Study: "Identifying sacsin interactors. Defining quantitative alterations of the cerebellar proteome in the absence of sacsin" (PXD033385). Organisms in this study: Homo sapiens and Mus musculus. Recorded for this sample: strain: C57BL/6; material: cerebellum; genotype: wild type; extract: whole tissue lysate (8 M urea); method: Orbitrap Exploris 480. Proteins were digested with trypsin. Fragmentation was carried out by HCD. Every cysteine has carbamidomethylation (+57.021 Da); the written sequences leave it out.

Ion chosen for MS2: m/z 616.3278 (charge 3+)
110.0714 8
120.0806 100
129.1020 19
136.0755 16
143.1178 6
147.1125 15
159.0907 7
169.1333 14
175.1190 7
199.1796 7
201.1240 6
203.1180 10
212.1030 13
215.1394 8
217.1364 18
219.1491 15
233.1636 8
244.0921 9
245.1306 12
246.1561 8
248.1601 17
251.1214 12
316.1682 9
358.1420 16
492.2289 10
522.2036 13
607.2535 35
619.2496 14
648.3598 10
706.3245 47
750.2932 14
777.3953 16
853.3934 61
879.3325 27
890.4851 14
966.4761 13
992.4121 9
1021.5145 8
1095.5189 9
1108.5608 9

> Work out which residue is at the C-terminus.
Lysine, written K.

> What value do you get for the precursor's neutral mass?
By the relation M = (m/z − 1.00728) × 3, M is 1845.962 Da.

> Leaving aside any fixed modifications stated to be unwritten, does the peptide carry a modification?
No, none.

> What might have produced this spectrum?
LMAVPNLSMLETVDSVK
Confidence: 99%

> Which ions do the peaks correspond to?
147.1125: y1 +K
648.3598: y6
777.3953: y7 +E
890.4851: y8 +L
1021.5145: y9 +M
1108.5608: y10 +S
245.1306: b2 +LM
316.1682: b3 +A
129.1020: y1-18
217.1364: a2

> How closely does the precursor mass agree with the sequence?
The error is +1.9 ppm, given a calculated m/z of 616.3266.

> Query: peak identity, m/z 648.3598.
mz=648.3598; ion=y6; description=the last 6 residues (TVDSVK), charge 1+